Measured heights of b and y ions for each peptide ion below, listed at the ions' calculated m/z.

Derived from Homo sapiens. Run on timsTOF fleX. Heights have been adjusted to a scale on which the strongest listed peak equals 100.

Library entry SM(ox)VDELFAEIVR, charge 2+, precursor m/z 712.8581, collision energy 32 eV
235.075	59	b2
274.187	43	y2
334.143	39	b3
387.271	43	y3
449.170	64	b4
516.314	15	y4
578.213	80	b5
587.351	62	y5
691.297	52	b6
734.420	100	y6
838.365	93	b7
847.504	7	y7
909.402	37	b8
976.546	41	y8
1038.445	29	b9
1091.573	36	y9
1151.529	32	b10
1190.642	24	y10

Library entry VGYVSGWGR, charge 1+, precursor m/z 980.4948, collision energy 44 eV
320.160	92	b3
506.261	100	b5
562.273	88	y5
749.362	73	b7
806.383	72	b8
881.426	38	y8

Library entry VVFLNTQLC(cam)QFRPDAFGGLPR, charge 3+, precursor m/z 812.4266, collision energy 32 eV
199.144	28	b2
346.213	53	b3
459.297	15	b4
499.299	33	y5
543.296	64	y10++
573.340	39	b5
616.830	27	y11++
646.367	23	y6
674.387	52	b6
680.860	28	y12++
717.404	33	y7
753.898	100	b12++
760.875	72	y13++
802.424	17	b13++
802.446	35	b7
817.417	32	y14++
881.446	36	y15++
915.530	31	b8
929.484	46	y9
931.970	30	y16++
988.992	52	y17++
1045.534	71	y18++
1075.560	32	b9
1119.068	35	y19++
1203.619	30	b10

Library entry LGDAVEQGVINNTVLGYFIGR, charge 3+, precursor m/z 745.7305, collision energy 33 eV
286.140	25	b3
357.177	10	b4
413.235	19	y7++
456.245	7	b5
462.769	37	y8++
492.293	30	y4
585.288	32	b6
655.356	19	y5
683.878	52	y12++
712.378	100	y6
713.346	29	b7
770.368	22	b8
825.462	98	y7
825.952	36	y15++
869.436	26	b9
890.473	23	y16++
924.530	33	y8
975.526	22	y18++
982.520	20	b10
1025.578	13	y9
1061.550	32	y20++
1096.563	16	b11
1139.621	16	y10
1210.606	32	b12
1253.664	17	y11
1311.654	17	b13

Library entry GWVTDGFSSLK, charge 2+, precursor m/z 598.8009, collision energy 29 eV
244.108	87	b2
343.176	34	b3
434.261	21	y4
444.224	13	b4
581.329	18	y5
616.273	20	b6
638.351	22	y6
753.378	64	y7
763.341	20	b7
850.373	3	b8
854.425	100	y8
953.494	76	y9

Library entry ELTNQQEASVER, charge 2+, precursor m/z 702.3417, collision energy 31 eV
304.162	80	y2
403.230	53	y3
490.262	75	y4
561.299	100	y5
690.342	57	y6
714.342	78	b6
818.400	83	y7
914.421	27	b8
946.459	38	y8
1001.453	37	b9
1060.502	43	y9
1161.549	67	y10

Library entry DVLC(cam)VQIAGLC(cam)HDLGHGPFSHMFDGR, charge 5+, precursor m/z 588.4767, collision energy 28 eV
232.140	11	y2
313.142	60	y5++
328.187	51	b3
494.236	71	y4
547.248	71	y9++
587.286	100	b5
625.276	36	y5
715.344	62	b6
729.341	54	y13++
741.347	33	b13++
762.335	48	y6
828.428	51	b7
849.367	18	y7
935.399	45	y16++
1055.970	35	y19++
1093.488	20	y9
1112.512	35	y20++

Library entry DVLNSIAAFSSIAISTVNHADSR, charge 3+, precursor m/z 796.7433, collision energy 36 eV
262.151	93	y2
328.187	47	b3
442.230	46	b4
448.215	53	y4
493.736	65	y9++
529.262	85	b5
585.274	46	y5
585.797	72	y11++
642.339	100	y12++
642.346	58	b6
685.855	96	y13++
699.317	8	y6
713.383	57	b7
729.371	70	y14++
784.420	71	b8
798.385	51	y7
802.905	76	y15++
838.424	100	y16++
873.942	82	y17++
899.433	41	y8
930.484	85	y18++
931.488	7	b9
974.000	51	y19++
986.465	34	y9
1018.520	78	b10
1031.022	85	y20++
1087.564	70	y21++
1099.549	58	y10
1105.552	43	b11
1170.586	41	y11
1218.636	33	b12
1457.734	8	y14

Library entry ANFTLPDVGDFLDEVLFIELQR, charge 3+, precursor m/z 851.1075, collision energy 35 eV
416.262	92	y3
434.203	57	b4
545.304	20	y4
547.287	29	b5
631.343	100	y10++
658.388	76	y5
805.457	27	y6
858.436	59	b8
918.541	41	y7
1003.017	86	y17++